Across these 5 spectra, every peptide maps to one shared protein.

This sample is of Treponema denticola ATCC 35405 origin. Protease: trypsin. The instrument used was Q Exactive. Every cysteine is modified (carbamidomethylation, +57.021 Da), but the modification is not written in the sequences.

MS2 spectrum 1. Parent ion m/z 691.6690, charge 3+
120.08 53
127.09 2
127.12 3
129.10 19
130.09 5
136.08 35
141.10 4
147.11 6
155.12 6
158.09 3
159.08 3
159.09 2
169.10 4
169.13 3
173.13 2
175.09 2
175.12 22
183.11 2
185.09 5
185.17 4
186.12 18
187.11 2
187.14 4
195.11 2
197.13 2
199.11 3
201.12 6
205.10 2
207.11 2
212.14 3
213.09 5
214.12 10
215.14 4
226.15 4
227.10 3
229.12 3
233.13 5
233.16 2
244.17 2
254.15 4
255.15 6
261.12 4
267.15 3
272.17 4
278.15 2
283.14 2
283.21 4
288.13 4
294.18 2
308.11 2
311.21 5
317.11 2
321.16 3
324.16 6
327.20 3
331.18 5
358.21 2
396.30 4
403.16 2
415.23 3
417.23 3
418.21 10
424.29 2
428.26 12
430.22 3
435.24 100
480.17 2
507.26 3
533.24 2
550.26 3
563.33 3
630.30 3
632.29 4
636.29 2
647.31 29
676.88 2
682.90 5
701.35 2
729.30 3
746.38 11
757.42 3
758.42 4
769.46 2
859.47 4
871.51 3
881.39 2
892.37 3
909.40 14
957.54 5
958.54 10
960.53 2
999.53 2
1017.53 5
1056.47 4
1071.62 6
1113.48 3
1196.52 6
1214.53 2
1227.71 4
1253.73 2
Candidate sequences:
1. KSDVSDNYFGTIVPDPYR (firm)
Fragment assignments: y1 at 175.12, y3 at 435.24, y4 at 550.26, y5 at 647.31, y5^2 at 324.16, y6 at 746.38, y7 at 859.47, y8 at 960.53, y9 at 1017.53, b4 at 430.22, b6 at 632.29, b8 at 909.40, b9 at 1056.47, b10 at 1113.48, b11 at 1214.53, y1-NH3 at 158.09, y2-NH3 at 321.16, y3-H2O at 417.23, y3-NH3 at 418.21, y4-NH3 at 533.24, y5-NH3 at 630.30, y9-H2O at 999.53, b2-NH3 at 199.11, b7-NH3 at 729.30, b8-NH3 at 892.37, b11-H2O at 1196.52, GT internal at 159.08, VS-H2O internal at 169.10, VP-CO internal at 169.13, PD-CO internal at 185.09, VS internal at 187.11, TI-CO internal at 187.14, VP internal at 197.13, FG internal at 205.10, PD internal at 213.09, TI internal at 215.14, PY-CO internal at 233.13, PY internal at 261.12, SDN internal at 317.11, SDNY internal at 480.17, imm(F) at 120.08, imm(Y) at 136.08

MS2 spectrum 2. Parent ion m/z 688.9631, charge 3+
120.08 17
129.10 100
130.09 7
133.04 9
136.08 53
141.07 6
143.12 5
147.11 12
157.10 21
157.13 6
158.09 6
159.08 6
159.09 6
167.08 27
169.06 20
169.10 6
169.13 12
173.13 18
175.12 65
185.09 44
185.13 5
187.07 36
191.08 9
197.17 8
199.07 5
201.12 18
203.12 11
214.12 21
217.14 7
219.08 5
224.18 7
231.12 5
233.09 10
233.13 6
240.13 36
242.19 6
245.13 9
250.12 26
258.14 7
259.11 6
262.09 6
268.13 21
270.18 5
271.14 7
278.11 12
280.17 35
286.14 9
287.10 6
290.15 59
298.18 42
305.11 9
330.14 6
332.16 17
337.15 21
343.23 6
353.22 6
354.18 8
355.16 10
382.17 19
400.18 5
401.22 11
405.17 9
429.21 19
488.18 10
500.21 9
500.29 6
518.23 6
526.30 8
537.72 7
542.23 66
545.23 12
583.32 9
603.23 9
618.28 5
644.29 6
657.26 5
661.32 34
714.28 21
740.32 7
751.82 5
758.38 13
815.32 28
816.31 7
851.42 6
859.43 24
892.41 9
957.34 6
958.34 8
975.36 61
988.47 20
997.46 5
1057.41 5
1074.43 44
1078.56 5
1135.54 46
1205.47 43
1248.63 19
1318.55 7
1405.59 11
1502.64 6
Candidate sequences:
1. EGVNYPSIMVCTGDHDDR (firm)
Fragment assignments: y1 at 175.12, y2 at 290.15, y3 at 405.17, y4 at 542.23, y5 at 657.26, y6 at 714.28, y7 at 815.32, y8 at 975.36, y8^2 at 488.18, y9 at 1074.43, y9^2 at 537.72, y10 at 1205.47, y10^2 at 603.23, y11 at 1318.55, y12 at 1405.59, y13 at 1502.64, y13^2 at 751.82, b2 at 187.07, b3 at 286.14, b4 at 400.18, y1-NH3 at 158.09, y8-H2O at 957.34, y8-NH3 at 958.34, y9-NH3 at 1057.41, b2-H2O at 169.06, b3-H2O at 268.13, b4-H2O at 382.17, b5-H2O at 545.23, a2 at 159.08, a3 at 258.14, GV-CO internal at 129.10, GV internal at 157.10, PS-H2O internal at 167.08, SI-CO internal at 173.13, PS internal at 185.09, SI internal at 201.12, MV-CO internal at 203.12, VN internal at 214.12, IM-CO internal at 217.14, MV internal at 231.12, IM internal at 245.13, NY-CO internal at 250.12, CT internal at 262.09, GVN internal at 271.14, NY internal at 278.11, PSI-H2O internal at 280.17, PSI internal at 298.18, SIM internal at 332.16, PSIM internal at 429.21, imm(C(cam)) at 133.04, imm(Y) at 136.08
Likely co-fragmented peptide: KLFETGLSYYR, charge 2, m/z 688.87; its peaks: b2 at 242.19, y6 at 758.38, y7 at 859.43, y8 at 988.47, y9 at 1135.54, y10 at 1248.63

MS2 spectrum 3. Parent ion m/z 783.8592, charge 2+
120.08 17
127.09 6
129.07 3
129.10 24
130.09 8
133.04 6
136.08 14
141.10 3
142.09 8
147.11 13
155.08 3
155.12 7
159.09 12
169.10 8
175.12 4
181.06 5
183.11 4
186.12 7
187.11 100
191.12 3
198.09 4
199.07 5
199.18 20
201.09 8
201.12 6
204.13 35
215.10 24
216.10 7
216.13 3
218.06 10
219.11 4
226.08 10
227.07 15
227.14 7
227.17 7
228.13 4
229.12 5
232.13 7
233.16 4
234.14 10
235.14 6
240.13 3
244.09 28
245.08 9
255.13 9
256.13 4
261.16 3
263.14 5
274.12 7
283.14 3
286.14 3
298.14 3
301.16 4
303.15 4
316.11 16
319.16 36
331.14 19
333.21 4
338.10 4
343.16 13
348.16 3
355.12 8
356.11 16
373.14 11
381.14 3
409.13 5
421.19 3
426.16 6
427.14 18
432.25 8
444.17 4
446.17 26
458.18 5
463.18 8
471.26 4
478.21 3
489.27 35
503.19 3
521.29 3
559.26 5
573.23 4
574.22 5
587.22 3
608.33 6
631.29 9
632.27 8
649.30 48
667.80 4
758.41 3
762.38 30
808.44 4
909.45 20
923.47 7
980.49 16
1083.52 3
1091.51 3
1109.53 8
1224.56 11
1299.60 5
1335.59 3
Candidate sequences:
1. DVQDEAFICGLDGK (firm)
Fragment assignments: y1 at 147.11, y2 at 204.13, y3 at 319.16, y4 at 432.25, y5 at 489.27, y6 at 649.30, y7 at 762.38, y8 at 909.45, y9 at 980.49, y10 at 1109.53, y11 at 1224.56, b2 at 215.10, b3 at 343.16, b4 at 458.18, b5 at 587.22, y1-H2O at 129.10, y1-NH3 at 130.09, y2-H2O at 186.12, y5-H2O at 471.26, y6-H2O at 631.29, y6-NH3 at 632.27, y10-H2O at 1091.51, y12-NH3 at 1335.59, y12-H2O^2 at 667.80, a2 at 187.11, AF-CO internal at 191.12, EA internal at 201.09, LD-CO internal at 201.12, QD-CO internal at 216.10, CG internal at 218.06, AF internal at 219.11, DE-H2O internal at 227.07, VQ internal at 228.13, LD internal at 229.12, FI-CO internal at 233.16, QD internal at 244.09, DE internal at 245.08, FI internal at 261.16, IC internal at 274.12, GLD internal at 286.14, DEA internal at 316.11, ICG internal at 331.14, EAF internal at 348.16, QDE-H2O internal at 355.12, QDE internal at 373.14, FIC internal at 421.19, QDEA internal at 444.17, CGLD internal at 446.17, DEAF internal at 463.18, FICG internal at 478.21, imm(F) at 120.08, imm(C(cam)) at 133.04
Likely co-fragmented peptide: LLDNWDSLSSTVSK, charge 2, m/z 782.90; its peaks: b2 at 227.17, y2 at 234.14, y3 at 333.21, y5 at 521.29, y6 at 608.33, y8 at 808.44, y9 at 923.47

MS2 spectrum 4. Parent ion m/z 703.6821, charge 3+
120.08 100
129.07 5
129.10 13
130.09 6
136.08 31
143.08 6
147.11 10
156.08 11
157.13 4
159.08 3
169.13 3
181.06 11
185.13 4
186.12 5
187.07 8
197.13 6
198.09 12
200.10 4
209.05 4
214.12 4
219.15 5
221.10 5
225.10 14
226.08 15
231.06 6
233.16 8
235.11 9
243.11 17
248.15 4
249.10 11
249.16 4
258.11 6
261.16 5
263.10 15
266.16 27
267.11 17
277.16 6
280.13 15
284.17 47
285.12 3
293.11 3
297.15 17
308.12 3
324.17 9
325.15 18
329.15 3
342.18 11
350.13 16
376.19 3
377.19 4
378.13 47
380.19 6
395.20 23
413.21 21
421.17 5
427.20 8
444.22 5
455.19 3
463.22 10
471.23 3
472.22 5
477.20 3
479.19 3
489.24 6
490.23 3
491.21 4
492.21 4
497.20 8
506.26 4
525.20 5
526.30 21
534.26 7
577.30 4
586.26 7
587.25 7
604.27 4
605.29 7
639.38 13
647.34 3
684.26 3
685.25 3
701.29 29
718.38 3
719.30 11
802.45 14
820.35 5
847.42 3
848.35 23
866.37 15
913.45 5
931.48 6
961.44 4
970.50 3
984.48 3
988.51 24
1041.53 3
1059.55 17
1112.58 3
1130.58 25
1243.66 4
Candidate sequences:
1. QNVFDDFIAAGEYLIEHK (firm)
Fragment assignments: y1 at 147.11, y2 at 284.17, y3 at 413.21, y4 at 526.30, y5 at 639.38, y6 at 802.45, y8 at 988.51, y9 at 1059.55, y10 at 1130.58, y11 at 1243.66, b2 at 243.11, b3 at 342.18, b4 at 489.24, b5 at 604.27, b6 at 719.30, b7 at 866.37, y1-H2O at 129.10, y1-NH3 at 130.09, y2-H2O at 266.16, y3-H2O at 395.20, y8-H2O at 970.50, y9-H2O at 1041.53, y10-H2O at 1112.58, b2-H2O at 225.10, b2-NH3 at 226.08, b3-H2O at 324.17, b3-NH3 at 325.15, b4-H2O at 471.23, b4-NH3 at 472.22, b5-H2O at 586.26, b6-H2O at 701.29, b7-H2O at 848.35, b8-H2O at 961.44, AG internal at 129.07, AA internal at 143.08, IA-CO internal at 157.13, GE-CO internal at 159.08, IA internal at 185.13, NV-CO internal at 186.12, GE internal at 187.07, AAG internal at 200.10, NV internal at 214.12, DD internal at 231.06, FI-CO internal at 233.16, FD-CO internal at 235.11, EH-H2O internal at 249.10, YL-CO internal at 249.16, AGE internal at 258.11, FI internal at 261.16, FD internal at 263.10, EH internal at 267.11, YL internal at 277.16, EY internal at 293.11, AAGE internal at 329.15, GEY internal at 350.13, DFI internal at 376.19, FDD internal at 378.13, IEH internal at 380.19, AGEY internal at 421.17, GEYL internal at 463.22, VFDD internal at 477.20, DDFI internal at 491.21, imm(F) at 120.08, imm(Y) at 136.08

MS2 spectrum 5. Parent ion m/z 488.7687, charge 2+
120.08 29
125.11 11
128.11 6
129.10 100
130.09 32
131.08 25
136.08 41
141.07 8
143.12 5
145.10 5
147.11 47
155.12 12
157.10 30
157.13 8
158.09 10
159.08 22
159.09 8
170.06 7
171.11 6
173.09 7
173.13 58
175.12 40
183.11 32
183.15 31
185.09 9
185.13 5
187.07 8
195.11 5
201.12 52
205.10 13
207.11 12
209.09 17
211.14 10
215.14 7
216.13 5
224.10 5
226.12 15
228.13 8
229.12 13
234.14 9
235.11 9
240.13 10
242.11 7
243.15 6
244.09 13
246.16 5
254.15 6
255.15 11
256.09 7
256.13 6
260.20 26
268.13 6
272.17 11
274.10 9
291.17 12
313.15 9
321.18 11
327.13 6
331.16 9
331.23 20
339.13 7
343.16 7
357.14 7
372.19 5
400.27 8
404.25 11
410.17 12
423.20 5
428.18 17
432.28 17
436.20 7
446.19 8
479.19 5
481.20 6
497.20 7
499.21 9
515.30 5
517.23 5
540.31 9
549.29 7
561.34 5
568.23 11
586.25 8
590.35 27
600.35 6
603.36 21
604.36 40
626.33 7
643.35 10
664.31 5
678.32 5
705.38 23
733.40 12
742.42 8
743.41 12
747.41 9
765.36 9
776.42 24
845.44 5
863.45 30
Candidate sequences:
1. LSADGTTALK (firm)
Fragment assignments: y1 at 147.11, y2 at 260.20, y3 at 331.23, y4 at 432.28, y6 at 590.35, y7 at 705.38, y8 at 776.42, y9 at 863.45, b2 at 201.12, y1-H2O at 129.10, y1-NH3 at 130.09, y9-H2O at 845.44, b2-H2O at 183.11, b3-H2O at 254.15, a2 at 173.13, ADG internal at 244.09, SAD-H2O internal at 256.09, SAD internal at 274.10, GTTA internal at 331.16

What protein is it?
prolyl oligopeptidase (TDE_1195, Q73NF8).

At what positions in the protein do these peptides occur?
KSDVSDNYFGTIVPDPYR (5-22), LSADGTTALK (115-124), DVQDEAFICGLDGK (344-357), QNVFDDFIAAGEYLIEHK (508-525), EGVNYPSIMVCTGDHDDR (607-624).

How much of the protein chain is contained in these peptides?
The covered part amounts to 78 of 685 residues (11%).